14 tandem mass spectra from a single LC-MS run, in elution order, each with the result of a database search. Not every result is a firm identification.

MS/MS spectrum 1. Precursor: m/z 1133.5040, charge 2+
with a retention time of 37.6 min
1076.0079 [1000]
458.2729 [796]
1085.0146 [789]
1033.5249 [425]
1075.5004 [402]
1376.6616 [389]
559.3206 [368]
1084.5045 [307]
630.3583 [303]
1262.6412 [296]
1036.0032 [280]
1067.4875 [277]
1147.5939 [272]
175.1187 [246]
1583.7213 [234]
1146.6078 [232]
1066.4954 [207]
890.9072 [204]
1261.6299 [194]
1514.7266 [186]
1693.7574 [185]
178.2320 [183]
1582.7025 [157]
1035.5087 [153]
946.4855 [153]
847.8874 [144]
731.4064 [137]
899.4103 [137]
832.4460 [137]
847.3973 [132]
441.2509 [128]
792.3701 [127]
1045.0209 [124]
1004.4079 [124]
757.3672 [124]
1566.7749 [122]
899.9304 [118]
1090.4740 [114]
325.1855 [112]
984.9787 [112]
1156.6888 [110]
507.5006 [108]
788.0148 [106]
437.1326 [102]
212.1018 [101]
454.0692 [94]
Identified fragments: 175.12 (y1 +R) | 458.27 (y4 +PSV) | 559.32 (y5 +T) | 630.36 (y6 +A) | 731.41 (y7 +T) | 832.45 (y8 +T) | 946.49 (y9 +N) | 1033.52 (y10 +S) | 1146.61 (y11 +L) | 1261.63 (y12 +D) | 1376.66 (y13 +D) | 757.37 (y14^2 +H) | 441.25 (y4-NH3) | 1583.72 (y15-NH3) | 899.41 (y17-H3PO4^2) | 792.37 (b8-H3PO4) | 1084.50 (prec-H3PO4^2) | 1262.64 (y12 M+1)
Interpretation: EAGLS[Phospho]QSHDDLSNTTATPSVR (0.55) or EAGLSQS[Phospho]HDDLSNTTATPSVR (0.45)
These differ only in where the modification sits.

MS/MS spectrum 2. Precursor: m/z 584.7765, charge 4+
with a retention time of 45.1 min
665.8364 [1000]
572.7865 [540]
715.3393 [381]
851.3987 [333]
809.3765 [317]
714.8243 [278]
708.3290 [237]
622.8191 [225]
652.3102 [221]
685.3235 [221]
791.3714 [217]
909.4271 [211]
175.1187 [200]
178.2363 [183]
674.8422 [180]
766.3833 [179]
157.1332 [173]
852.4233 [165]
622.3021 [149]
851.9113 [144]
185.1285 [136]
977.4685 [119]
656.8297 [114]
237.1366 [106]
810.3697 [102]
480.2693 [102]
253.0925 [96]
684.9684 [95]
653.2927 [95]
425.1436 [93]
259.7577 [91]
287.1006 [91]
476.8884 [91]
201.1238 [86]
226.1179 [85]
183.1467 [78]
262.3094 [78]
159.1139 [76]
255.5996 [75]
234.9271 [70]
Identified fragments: 175.12 (y1 +R) | 685.32 (y5) | 714.82 (y11^2) | 476.89 (y11^3) | 684.97 (y17^3) | 185.13 (b2 +AL) | 708.33 (b7) | 809.38 (b8 +T) | 851.40 (y7-H3PO4) | 572.79 (y9-H3PO4^2) | 665.84 (y11-H3PO4^2) | 851.91 (y15-H3PO4^2) | 909.43 (y16-H3PO4^2) | 791.37 (b8-H2O) | 977.47 (b10-H2O) | 157.13 (a2) | 201.12 (int. TV) | 237.14 (int. VH) | 253.09 (int. HD) | 425.14 (int. HDGD) | 480.27 (int. SVHR)
Interpretation: ALVHDGDTVSVHRPS[Phospho]FYAER (0.99)
Chemical formula: C99H151N30O34P
Calculated mass: 2335.0747 Da
Backbone bonds with an ion: 7 of 19
Order not shown by the fragments: A1-L2, H4-D7, S10-S15, F16-E19

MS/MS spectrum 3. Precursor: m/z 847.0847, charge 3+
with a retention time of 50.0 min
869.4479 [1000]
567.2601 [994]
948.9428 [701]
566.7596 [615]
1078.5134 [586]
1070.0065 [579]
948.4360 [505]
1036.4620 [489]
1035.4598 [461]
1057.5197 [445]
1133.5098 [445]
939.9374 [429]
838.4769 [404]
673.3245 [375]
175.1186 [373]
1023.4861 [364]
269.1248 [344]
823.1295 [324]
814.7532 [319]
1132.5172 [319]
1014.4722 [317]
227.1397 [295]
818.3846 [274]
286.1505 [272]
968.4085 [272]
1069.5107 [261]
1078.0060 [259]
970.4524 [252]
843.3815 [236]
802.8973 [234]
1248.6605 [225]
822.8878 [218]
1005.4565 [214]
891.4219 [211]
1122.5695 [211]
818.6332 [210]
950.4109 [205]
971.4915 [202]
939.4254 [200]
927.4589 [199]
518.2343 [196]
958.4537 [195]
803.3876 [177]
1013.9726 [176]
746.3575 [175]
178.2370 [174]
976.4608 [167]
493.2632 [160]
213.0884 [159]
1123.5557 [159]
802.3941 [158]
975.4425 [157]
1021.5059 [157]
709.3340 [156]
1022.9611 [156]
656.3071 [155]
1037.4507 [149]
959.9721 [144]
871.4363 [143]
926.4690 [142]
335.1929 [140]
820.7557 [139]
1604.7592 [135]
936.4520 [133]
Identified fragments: 175.12 (y1 +R) | 673.32 (y6) | 869.45 (y8 +PV) | 1057.52 (y10 +ST) | 802.39 (y16^2) | 227.14 (b2 +[Acetyl]-AL) | 936.45 (b8) | 838.48 (b8-H3PO4) | 802.90 (y16^2 M+1)
Interpretation: [Acetyl]-ALVT[Phospho]VSRSPPASGHSTPVGPTQDR (0.35) or [Acetyl]-ALVTVSRS[Phospho]PPASGHSTPVGPTQDR (0.35) or [Acetyl]-ALVTVS[Phospho]RSPPASGHSTPVGPTQDR (0.15)
These differ only in where the modification sits.

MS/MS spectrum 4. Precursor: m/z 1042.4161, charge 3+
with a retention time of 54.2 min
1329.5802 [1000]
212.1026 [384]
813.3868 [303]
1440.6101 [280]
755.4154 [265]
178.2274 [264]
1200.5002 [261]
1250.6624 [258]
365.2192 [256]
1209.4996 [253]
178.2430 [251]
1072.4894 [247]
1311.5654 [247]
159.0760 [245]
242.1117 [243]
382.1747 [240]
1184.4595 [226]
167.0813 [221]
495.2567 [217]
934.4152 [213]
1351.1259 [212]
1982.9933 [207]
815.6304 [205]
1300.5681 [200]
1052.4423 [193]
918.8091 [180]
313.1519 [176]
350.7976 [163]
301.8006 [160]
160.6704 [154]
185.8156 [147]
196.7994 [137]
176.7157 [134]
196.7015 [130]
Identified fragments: 365.22 (y3 +AFK) | 755.42 (y6 +FKD) | 1072.49 (y9 +SDD) | 1329.58 (y11 +PC[Carbamidomethyl]) | 159.08 (b2 +AS) | 1311.57 (y11-H2O) | 1440.61 (y12-NH3) | 212.10 (b3-H2O) | 313.15 (b4-H2O)
Interpretation: ASATSLS[Phospho]GS[Phospho]DSETEGKQPC[Carbamidomethyl]SDDFKDAFK (0.10) or ASATSLS[Phospho]GSDS[Phospho]ETEGKQPC[Carbamidomethyl]SDDFKDAFK (0.10) or ASATSLSGS[Phospho]DS[Phospho]ETEGKQPC[Carbamidomethyl]SDDFKDAFK (0.05) or ASATSLS[Phospho]GSDSET[Phospho]EGKQPC[Carbamidomethyl]SDDFKDAFK (0.05)
These differ only in where the modification sits.

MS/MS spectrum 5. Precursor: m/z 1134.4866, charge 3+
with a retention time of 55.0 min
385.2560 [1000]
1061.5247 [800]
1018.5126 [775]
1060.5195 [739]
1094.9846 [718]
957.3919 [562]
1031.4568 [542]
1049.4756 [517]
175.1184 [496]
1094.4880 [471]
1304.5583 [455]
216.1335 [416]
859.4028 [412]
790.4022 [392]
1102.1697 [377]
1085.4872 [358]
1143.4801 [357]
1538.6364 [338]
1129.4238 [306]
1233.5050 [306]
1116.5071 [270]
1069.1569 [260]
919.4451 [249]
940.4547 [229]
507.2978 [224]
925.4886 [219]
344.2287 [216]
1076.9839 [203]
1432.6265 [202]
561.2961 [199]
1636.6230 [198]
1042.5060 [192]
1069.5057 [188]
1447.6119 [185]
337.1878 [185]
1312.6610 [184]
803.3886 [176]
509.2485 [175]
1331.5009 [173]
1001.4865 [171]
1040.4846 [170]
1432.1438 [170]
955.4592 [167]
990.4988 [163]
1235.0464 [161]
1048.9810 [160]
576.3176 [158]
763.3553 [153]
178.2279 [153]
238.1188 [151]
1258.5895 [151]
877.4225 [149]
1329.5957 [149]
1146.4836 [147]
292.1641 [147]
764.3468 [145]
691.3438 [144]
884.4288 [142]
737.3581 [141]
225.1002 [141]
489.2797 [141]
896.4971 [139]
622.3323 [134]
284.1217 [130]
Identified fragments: 175.12 (y1 +R) | 385.26 (y3 +PL) | 957.39 (y8) | 1129.42 (y10 +GD) | 1331.50 (y12 +SD) | 1636.62 (y15 +SFA) | 1143.48 (y22^2) | 216.13 (b2 +SK) | 344.23 (b3 +K) | 507.30 (b4 +Y) | 1116.51 (b9) | 859.40 (y8-H3PO4) | 1031.46 (y10-H3PO4) | 1146.48 (y11-H3PO4) | 1233.51 (y12-H3PO4) | 1304.56 (y13-H3PO4) | 1538.64 (y15-H3PO4) | 1094.49 (y22-H3PO4^2) | 489.28 (b4-H2O) | 576.32 (b5-H3PO4) | 691.34 (b6-H3PO4) | 790.40 (b7-H3PO4) | 919.45 (b8-H3PO4) | 1018.51 (b9-H3PO4) | 225.10 (int. HS) | 292.16 (int. KY) | 1094.98 (y22-H3PO4^2 M+1)
Interpretation: SKKYS[Phospho]DVEVPASVTGHSFASDGDSGTC[Carbamidomethyl]S[Phospho]PLR (0.80) or SKKYS[Phospho]DVEVPASVTGHSFASDGDSGT[Phospho]C[Carbamidomethyl]SPLR (0.10) or SKKYS[Phospho]DVEVPASVTGHSFASDGDS[Phospho]GTC[Carbamidomethyl]SPLR (0.05)
These differ only in where the modification sits.

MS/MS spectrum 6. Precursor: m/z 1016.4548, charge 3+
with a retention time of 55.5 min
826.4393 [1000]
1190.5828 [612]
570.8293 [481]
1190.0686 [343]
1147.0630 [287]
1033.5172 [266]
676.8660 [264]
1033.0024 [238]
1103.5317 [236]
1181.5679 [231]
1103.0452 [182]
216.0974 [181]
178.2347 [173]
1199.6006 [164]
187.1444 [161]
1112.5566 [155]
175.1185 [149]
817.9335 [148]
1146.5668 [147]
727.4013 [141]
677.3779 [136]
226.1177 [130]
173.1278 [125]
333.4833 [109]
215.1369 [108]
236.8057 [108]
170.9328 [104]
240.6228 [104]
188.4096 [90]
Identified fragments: 175.12 (y1 +R) | 570.83 (y10^2) | 676.87 (y12^2 +PD) | 826.44 (y15^2 +PTT) | 216.10 (b2 +TN) | 817.93 (y15-NH3^2)
Interpretation: TNS[Phospho]GISSASGGS[Phospho]TEPTTPDSERPAQALLR (0.10) or TNSGIS[Phospho]SASGGS[Phospho]TEPTTPDSERPAQALLR (0.10) or TNSGISS[Phospho]ASGGS[Phospho]TEPTTPDSERPAQALLR (0.10) or TNSGISSAS[Phospho]GGS[Phospho]TEPTTPDSERPAQALLR (0.10)
These differ only in where the modification sits.

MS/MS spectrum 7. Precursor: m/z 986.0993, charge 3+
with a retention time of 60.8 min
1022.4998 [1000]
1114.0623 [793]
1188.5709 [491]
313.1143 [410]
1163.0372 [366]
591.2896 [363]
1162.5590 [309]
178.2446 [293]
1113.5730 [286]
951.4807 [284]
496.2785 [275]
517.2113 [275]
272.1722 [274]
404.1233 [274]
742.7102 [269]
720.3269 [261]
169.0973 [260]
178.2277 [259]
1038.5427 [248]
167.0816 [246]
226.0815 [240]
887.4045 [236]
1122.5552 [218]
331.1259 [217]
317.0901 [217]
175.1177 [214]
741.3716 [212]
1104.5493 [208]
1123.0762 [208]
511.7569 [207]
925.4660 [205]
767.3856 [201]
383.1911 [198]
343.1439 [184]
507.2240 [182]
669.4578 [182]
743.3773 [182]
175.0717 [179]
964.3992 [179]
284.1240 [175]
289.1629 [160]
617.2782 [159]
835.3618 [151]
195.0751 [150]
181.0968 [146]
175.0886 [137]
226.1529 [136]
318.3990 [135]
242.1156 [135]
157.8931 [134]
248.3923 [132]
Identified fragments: 175.12 (y1 +R) | 272.17 (y2 +P) | 741.37 (y7) | 925.47 (y9 +PS) | 1022.50 (y10 +P) | 511.76 (y10^2) | 175.07 (b2 +SS) | 1188.57 (y12-H3PO4) | 1162.56 (y23-H3PO4^2) | 317.09 (b3-H2O) | 404.12 (b4-H2O) | 517.21 (b5-H2O) | 496.28 (int. PPSLT)
Interpretation: SSC[Carbamidomethyl]SLPPSLTTSTLAS[Phospho]PS[Phospho]PPSSGHSTPR (0.55) or SSC[Carbamidomethyl]SLPPSLTTS[Phospho]TLASPS[Phospho]PPSSGHSTPR (0.05) or SSC[Carbamidomethyl]SLPPS[Phospho]LTTSTLASPS[Phospho]PPSSGHSTPR (0.05) or SSC[Carbamidomethyl]SLPPSLTTST[Phospho]LASPS[Phospho]PPSSGHSTPR (0.05)
These differ only in where the modification sits.

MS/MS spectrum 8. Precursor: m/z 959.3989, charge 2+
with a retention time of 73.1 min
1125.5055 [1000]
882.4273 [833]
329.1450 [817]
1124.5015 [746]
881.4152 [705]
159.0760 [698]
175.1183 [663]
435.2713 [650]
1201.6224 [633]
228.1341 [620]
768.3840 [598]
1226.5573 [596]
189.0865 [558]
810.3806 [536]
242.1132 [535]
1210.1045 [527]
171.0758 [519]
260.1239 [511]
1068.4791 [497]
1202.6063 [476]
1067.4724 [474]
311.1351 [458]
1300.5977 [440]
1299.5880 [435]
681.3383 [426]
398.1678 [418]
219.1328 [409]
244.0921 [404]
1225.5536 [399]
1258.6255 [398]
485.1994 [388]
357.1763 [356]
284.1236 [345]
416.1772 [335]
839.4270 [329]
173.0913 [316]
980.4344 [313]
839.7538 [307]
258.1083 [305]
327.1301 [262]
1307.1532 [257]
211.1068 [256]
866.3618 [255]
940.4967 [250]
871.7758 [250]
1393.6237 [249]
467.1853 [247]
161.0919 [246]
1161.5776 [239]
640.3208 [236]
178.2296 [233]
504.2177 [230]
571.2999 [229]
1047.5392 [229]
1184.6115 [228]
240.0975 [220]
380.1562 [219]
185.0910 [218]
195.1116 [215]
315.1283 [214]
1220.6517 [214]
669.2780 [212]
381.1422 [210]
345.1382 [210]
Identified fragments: 219.13 (y2 +SL) | 866.36 (y7) | 159.08 (b2 +SA) | 260.12 (b3 +T) | 768.38 (y7-H3PO4) | 1299.59 (y12-H3PO4) | 242.11 (b3-H2O) | 329.15 (b4-H2O) | 416.18 (b5-H2O) | 1300.60 (y12-H3PO4 M+1)
Interpretation: SATSSSPGS[Phospho]PIHSLET[Phospho]SL (0.60) or SATSSSPGS[Phospho]PIHS[Phospho]LETSL (0.25)
These differ only in where the modification sits.

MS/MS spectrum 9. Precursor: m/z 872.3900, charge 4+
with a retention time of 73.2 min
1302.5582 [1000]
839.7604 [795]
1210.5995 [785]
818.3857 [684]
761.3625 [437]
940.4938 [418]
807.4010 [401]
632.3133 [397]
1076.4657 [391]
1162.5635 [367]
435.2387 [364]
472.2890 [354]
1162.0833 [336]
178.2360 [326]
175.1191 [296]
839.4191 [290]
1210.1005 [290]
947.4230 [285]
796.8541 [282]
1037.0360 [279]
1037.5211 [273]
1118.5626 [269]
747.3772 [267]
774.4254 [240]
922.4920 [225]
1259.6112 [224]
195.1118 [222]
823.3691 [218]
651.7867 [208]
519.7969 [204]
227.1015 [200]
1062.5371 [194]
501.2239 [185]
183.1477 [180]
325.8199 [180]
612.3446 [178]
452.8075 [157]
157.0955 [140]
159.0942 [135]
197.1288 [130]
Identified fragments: 175.12 (y1 +R) | 472.29 (y4 +PLS) | 632.31 (y5 +C[Carbamidomethyl]) | 761.36 (y6 +E) | 818.39 (y7 +G) | 947.42 (y8 +E) | 1076.47 (y9 +E) | 1302.56 (y11 +PE) | 651.79 (y11^2) | 747.38 (b14-H3PO4^2)
Interpretation: RKIS[Phospho]SESFSSLSSDYLETSPEEEGEC[Carbamidomethyl]PLSR (0.15) or RKISSES[Phospho]FSSLSSDYLETSPEEEGEC[Carbamidomethyl]PLSR (0.15) or RKISS[Phospho]ESFSSLSSDYLETSPEEEGEC[Carbamidomethyl]PLSR (0.15) or RKISSESFS[Phospho]SLSSDYLETSPEEEGEC[Carbamidomethyl]PLSR (0.15)
These differ only in where the modification sits.

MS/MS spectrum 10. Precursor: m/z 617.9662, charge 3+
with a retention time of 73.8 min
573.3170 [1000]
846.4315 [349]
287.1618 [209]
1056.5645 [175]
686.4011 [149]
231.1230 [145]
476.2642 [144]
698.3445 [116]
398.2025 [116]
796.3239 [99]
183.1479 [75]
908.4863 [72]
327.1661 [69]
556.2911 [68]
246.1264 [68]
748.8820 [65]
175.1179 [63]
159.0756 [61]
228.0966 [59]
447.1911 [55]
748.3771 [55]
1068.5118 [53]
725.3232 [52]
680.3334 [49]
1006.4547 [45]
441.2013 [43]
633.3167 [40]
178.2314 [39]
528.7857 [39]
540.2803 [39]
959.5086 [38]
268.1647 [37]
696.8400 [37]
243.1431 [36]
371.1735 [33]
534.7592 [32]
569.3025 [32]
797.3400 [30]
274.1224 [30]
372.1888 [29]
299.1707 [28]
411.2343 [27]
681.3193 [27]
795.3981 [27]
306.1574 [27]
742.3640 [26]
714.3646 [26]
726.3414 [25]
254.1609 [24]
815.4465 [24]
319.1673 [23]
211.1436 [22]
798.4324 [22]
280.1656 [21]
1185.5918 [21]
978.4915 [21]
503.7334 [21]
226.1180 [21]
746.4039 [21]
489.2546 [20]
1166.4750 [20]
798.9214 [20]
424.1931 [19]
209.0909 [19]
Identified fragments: 175.12 (y1 +R) | 306.16 (y2 +M) | 476.26 (y4 +GI) | 573.32 (y5 +P) | 287.16 (y5^2) | 686.40 (y6 +L) | 846.43 (y7 +C[Carbamidomethyl]) | 959.51 (y8 +I) | 1056.56 (y9 +P) | 528.79 (y9^2) | 1185.59 (y10 +E) | 714.36 (y12^2 +NK) | 159.08 (b2 +SA) | 796.32 (b7) | 447.19 (b8^2 +P) | 1006.45 (b9 +I) | 503.73 (b9^2) | 1166.48 (b10 +C[Carbamidomethyl]) | 556.29 (y5-NH3) | 798.43 (y14-H3PO4^2) | 228.10 (b3-H3PO4) | 327.17 (b4-H3PO4) | 441.20 (b5-H3PO4) | 569.30 (b6-H3PO4) | 698.34 (b7-H3PO4) | 795.40 (b8-H3PO4) | 398.20 (b8-H3PO4^2) | 908.49 (b9-H3PO4) | 1068.51 (b10-H3PO4) | 534.76 (b10-H3PO4^2) | 183.15 (int. PI-CO) | 211.14 (int. PI) | 243.14 (int. NK) | 246.13 (int. IC[Carbamidomethyl]-CO) | 268.16 (int. LPG) | 274.12 (int. IC[Carbamidomethyl]) | 371.17 (int. PIC[Carbamidomethyl]) | 372.19 (int. NKE)
Interpretation: SAS[Phospho]VNKEPIC[Carbamidomethyl]LPGIMR (0.95)
Chemical formula: C75H131N22O26PS2
Calculated mass: 1850.8784 Da
Backbone bonds with an ion: 11 of 15
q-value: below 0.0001
Order not shown by the fragments: S1-A2, S3-V4, N5-K6, G13-I14

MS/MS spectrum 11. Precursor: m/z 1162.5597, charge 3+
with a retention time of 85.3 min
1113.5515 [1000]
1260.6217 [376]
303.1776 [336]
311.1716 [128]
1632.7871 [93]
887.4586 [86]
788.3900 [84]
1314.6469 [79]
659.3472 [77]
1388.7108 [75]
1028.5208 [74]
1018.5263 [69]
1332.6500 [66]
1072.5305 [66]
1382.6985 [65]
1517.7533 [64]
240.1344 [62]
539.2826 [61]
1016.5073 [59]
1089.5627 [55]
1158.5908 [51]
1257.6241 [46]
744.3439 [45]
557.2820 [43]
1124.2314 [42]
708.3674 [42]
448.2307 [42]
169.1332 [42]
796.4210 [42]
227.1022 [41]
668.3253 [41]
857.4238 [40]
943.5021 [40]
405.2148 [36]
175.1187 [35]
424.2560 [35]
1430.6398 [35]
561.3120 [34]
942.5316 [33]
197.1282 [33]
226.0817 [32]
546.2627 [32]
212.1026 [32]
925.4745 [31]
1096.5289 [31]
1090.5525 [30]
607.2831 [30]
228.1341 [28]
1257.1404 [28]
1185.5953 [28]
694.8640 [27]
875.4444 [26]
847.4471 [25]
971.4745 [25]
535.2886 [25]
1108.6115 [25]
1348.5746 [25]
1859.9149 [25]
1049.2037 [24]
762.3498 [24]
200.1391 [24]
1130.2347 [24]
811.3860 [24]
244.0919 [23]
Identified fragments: 175.12 (y1 +R) | 303.18 (y2 +Q) | 546.26 (y4 +QD) | 659.35 (y5 +L) | 788.39 (y6 +E) | 887.46 (y7 +V) | 1016.51 (y8 +E) | 1113.55 (y9 +P) | 557.28 (y9^2) | 1260.62 (y10 +F) | 1388.71 (y11 +K) | 694.86 (y11^2) | 1517.75 (y12 +E) | 1632.79 (y13 +D) | 1859.91 (y15 +NI) | 1028.52 (y17^2 +PV) | 1257.14 (y21^2) | 1430.64 (b13) | 1096.53 (y9-NH3) | 971.47 (y16-NH3^2) | 244.09 (b3-H3PO4) | 762.35 (b8-H3PO4) | 875.44 (b9-H3PO4) | 1332.65 (b13-H3PO4) | 169.13 (int. PV-CO) | 197.13 (int. PV) | 200.14 (int. IN-CO) | 212.10 (int. PN) | 227.10 (int. EP) | 228.13 (int. IN) | 311.17 (int. PNV) | 405.21 (int. EKF) | 424.26 (int. PVNI) | 448.23 (int. PNVH) | 539.28 (int. PVNID) | 561.31 (int. PNVHI) | 668.33 (int. PVNIDE)
Interpretation: S[Phospho]SSAPNVHINTIEPVNIDEKFPEVELQDQR (0.50) or SSS[Phospho]APNVHINTIEPVNIDEKFPEVELQDQR (0.35) or SS[Phospho]SAPNVHINTIEPVNIDEKFPEVELQDQR (0.15)
These differ only in where the modification sits.

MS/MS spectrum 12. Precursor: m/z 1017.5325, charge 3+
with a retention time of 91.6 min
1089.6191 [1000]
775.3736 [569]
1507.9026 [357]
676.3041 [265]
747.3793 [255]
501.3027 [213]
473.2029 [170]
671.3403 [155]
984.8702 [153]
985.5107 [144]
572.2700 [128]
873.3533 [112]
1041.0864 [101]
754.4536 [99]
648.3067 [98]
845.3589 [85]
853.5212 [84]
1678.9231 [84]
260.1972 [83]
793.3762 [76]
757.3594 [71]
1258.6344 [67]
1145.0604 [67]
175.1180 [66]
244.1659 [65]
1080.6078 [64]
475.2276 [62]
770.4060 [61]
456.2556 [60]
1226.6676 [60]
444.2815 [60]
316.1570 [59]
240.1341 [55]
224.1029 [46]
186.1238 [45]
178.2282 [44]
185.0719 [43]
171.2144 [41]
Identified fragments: 260.20 (y2 +LK) | 444.28 (y4 +PS) | 501.30 (y5 +G) | 1507.90 (y14) | 754.45 (y14^2) | 853.52 (y16^2 +VV) | 1041.09 (y19^2 +PYD) | 1089.62 (y20^2 +P) | 240.13 (b2 +[Gln->pyro-Glu]-QK) | 873.35 (b7) | 1080.61 (y20-H2O^2) | 676.30 (b6-H3PO4) | 775.37 (b7-H3PO4) | 845.36 (a7) | 984.87 (prec-H3PO4^3) | 473.20 (int. PPYD) | 572.27 (int. PPYDV) | 671.34 (int. PPYDVV)
Interpretation: [Gln->pyro-Glu]-QKS[Phospho]TEHVPPYDVVPSMRPIILVGPSLK (0.60) or [Gln->pyro-Glu]-QKST[Phospho]EHVPPYDVVPSMRPIILVGPSLK (0.30)
These differ only in where the modification sits.

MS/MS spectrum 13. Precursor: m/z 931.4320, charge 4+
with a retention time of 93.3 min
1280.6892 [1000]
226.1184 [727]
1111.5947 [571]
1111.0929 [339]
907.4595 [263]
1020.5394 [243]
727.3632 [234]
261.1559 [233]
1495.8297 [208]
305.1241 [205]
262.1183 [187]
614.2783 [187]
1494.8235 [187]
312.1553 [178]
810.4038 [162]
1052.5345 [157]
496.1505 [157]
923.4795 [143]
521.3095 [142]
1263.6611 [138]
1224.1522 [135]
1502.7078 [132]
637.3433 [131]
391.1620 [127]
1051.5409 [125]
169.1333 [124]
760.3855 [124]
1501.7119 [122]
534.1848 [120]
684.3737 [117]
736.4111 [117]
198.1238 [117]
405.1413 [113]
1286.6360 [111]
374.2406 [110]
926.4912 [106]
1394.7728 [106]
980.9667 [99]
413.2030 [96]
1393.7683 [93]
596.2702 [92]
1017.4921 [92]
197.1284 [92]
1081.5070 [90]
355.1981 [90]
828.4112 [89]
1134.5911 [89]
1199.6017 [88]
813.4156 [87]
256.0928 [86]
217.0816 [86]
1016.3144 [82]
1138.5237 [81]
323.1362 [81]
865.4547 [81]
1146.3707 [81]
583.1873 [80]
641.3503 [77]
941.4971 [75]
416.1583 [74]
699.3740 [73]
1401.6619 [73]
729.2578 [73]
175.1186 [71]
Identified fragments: 261.16 (y2 +NK) | 374.24 (y3 +I) | 521.31 (y4 +F) | 684.37 (y5 +Y) | 813.42 (y6 +E) | 926.49 (y7 +L) | 1280.69 (y10 +PEK) | 1393.77 (y11 +I) | 1494.82 (y12 +T) | 637.34 (y16^3) | 1111.09 (y19^2 +PVD) | 1263.66 (y10-NH3) | 416.16 (b4-H3PO4) | 312.16 (int. PVD) | 355.20 (int. PEK) | 413.20 (int. PVDT) | 614.28 (int. PVDTSN) | 760.39 (int. PEKLEY) | 1111.59 (y19^2 M+1) | 1394.77 (y11 M+1) | 1495.83 (y12 M+1)
Interpretation: QS[Phospho]SMDSEGNFNPQPVDTSNITIPEKLEYFINK (0.45) or QSS[Phospho]MDSEGNFNPQPVDTSNITIPEKLEYFINK (0.25) or QSSMDS[Phospho]EGNFNPQPVDTSNITIPEKLEYFINK (0.20)
These differ only in where the modification sits.

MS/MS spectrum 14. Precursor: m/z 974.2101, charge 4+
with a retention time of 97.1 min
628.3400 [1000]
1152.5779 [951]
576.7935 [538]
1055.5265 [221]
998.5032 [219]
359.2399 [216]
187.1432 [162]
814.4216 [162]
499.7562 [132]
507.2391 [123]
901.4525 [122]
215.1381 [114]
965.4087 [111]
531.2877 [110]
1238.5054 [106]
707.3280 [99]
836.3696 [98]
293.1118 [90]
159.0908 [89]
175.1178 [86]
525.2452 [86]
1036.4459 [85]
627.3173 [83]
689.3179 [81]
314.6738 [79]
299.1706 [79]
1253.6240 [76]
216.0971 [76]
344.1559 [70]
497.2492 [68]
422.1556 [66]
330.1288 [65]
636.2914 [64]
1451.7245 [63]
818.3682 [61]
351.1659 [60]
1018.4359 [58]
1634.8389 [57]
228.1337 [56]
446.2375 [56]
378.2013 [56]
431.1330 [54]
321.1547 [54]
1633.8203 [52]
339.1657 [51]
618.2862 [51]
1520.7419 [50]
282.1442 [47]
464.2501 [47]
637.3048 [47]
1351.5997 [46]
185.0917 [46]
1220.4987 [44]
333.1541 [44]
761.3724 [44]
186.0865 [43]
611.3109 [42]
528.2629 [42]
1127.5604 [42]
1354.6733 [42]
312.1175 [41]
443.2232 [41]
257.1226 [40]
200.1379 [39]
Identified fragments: 175.12 (y1 +R) | 359.24 (y3 +AL) | 531.29 (y5 +GD) | 628.34 (y6 +P) | 314.67 (y6^2) | 814.42 (y7 +W) | 901.45 (y8 +S) | 998.50 (y9 +P) | 499.76 (y9^2) | 1055.53 (y10 +G) | 528.26 (y10^2) | 1152.58 (y11 +P) | 576.79 (y11^2) | 1253.62 (y12 +T) | 627.32 (y12^2) | 1354.67 (y13 +T) | 1451.72 (y14 +P) | 215.14 (b2 +TL) | 378.20 (b3 +Y) | 507.24 (b4 +E) | 636.29 (b5 +E) | 707.33 (b6 +A) | 836.37 (b7 +E) | 965.41 (b8 +E) | 1036.45 (b9 +A) | 1238.51 (b11 +SD) | 1351.60 (b12 +I) | 611.31 (y6-NH3) | 1520.74 (y15-H3PO4) | 1633.82 (y16-H3PO4) | 689.32 (b6-H2O) | 1018.44 (b9-H2O) | 1220.50 (b11-H2O) | 187.14 (a2) | 185.09 (int. PS) | 186.09 (int. AN) | 200.14 (int. QV-CO) | 216.10 (int. SQ) | 228.13 (int. QV) | 257.12 (int. QQ) | 293.11 (int. YE) | 299.17 (int. QVA) | 312.12 (int. EEA-H2O) | 330.13 (int. EEA) | 339.17 (int. PGPS) | 344.16 (int. SQQ) | 422.16 (int. YEE) | 443.22 (int. SQQV) | 525.25 (int. PGPSW) | 159.09 (immonium W)
Interpretation: TLYEEAEEASDISQQVANLAIS[Phospho]PTTPGPSWPGDALR (0.90) or TLYEEAEEASDIS[Phospho]QQVANLAISPTTPGPSWPGDALR (0.05)
These differ only in where the modification sits.
Chemical formula: C166H258N43O63P
Calculated mass: 3892.8044 Da
Backbone bonds with an ion: 22 of 35
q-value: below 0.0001
Order not shown by the fragments: T1-L2, S10-D11, S13-S22, G32-D33, A34-L35

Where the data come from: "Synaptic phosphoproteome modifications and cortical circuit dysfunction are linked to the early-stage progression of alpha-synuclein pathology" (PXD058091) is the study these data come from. Species: Mus musculus. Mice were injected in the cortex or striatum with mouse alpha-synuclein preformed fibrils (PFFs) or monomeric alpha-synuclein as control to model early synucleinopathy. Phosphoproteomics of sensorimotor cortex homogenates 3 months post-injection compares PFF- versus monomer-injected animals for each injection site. Cortex homogenized in ammonium bicarbonate with inhibitors, acetone precipitated, reduced/alkylated (iodoethanol), barocycler trypsin digestion, C18 desalting, PolyMAC phosphopeptide enrichment; nanoLC C18 160-min gradient, Orbitrap Fusion Lumos DDA HCD. Experimental condition: strain: C57; material: sensorimotor cortex homogenate; treatment: alpha-synuclein preformed fibrils; time: 3 months post-injection; extract: phosphopeptide enrichment (PolyMAC). Proteolysis: trypsin. The measurements used Orbitrap Fusion Lumos as the mass spectrometer and HCD for fragmentation.